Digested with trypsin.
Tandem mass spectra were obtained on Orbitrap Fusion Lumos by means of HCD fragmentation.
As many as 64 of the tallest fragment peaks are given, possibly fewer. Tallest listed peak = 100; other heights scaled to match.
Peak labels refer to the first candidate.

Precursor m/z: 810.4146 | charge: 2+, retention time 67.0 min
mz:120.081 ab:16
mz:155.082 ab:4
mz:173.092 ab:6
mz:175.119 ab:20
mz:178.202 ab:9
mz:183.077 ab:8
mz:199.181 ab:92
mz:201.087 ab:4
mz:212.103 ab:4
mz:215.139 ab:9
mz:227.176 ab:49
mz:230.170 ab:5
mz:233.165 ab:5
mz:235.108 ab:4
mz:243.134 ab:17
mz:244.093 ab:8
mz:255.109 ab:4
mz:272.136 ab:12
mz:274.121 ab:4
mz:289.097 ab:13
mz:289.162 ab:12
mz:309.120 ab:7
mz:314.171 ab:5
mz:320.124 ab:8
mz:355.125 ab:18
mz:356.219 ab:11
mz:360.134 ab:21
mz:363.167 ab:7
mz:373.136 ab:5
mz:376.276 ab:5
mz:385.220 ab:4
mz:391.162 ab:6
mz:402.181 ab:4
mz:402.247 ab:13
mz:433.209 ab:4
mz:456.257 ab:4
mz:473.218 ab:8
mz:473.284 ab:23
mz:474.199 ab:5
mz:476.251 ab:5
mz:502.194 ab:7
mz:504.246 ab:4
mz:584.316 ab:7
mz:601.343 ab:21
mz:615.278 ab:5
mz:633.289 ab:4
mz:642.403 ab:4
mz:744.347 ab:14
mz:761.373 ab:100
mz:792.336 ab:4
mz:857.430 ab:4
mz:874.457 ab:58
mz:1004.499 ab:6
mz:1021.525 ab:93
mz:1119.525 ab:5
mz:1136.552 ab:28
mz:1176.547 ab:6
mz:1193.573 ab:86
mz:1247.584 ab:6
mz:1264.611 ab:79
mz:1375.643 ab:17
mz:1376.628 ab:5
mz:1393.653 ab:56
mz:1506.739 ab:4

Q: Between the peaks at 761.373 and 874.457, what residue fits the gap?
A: They sit 113.084 apart, and that matches leucine or isoleucine (L/I) (residue mass 113.084).

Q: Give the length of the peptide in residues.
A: Residue count: 14.

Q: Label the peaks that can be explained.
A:
ion	m/z
y1 +R	175.119
y2 +N	289.162
y3 +L	402.247
y4 +A	473.284
y5 +Q	601.343
y6 +C[Carbamidomethyl]	761.373
y7 +I	874.457
y8 +F	1021.525
y9 +D	1136.552
y10 +G	1193.573
y11 +A	1264.611
y12 +E	1393.653
y13 +L	1506.739
b2 +LL	227.176
b3 +E	356.219
y2-NH3	272.136
y3-NH3	385.220
y4-NH3	456.257
y5-NH3	584.316
y6-NH3	744.347
y7-NH3	857.430
y8-NH3	1004.499
y9-NH3	1119.525
y10-NH3	1176.547
y11-NH3	1247.584
y12-H2O	1375.643
y12-NH3	1376.628
a2	199.181
int(EA-CO)	173.092
int(EA-H2O)	183.077
int(EA)	201.087
int(LE-CO)	215.139
int(LE)	243.134
int(AGD)	244.093
int(IC[Carbamidomethyl])	274.121
int(C[Carbamidomethyl]Q)	289.097
int(LEA)	314.171
int(GDF)	320.124
int(C[Carbamidomethyl]QA)	360.134
int(EAGD)	373.136
int(AGDF)	391.162
int(IC[Carbamidomethyl]Q)	402.181
int(GDFI)	433.209
int(IC[Carbamidomethyl]QA)	473.218
immonium F	120.081

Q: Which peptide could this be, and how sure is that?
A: LLEAGDFIC[Carbamidomethyl]QALNR - high, 99%

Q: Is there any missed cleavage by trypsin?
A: Missed cleavages: none.

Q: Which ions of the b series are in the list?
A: b2 and b3.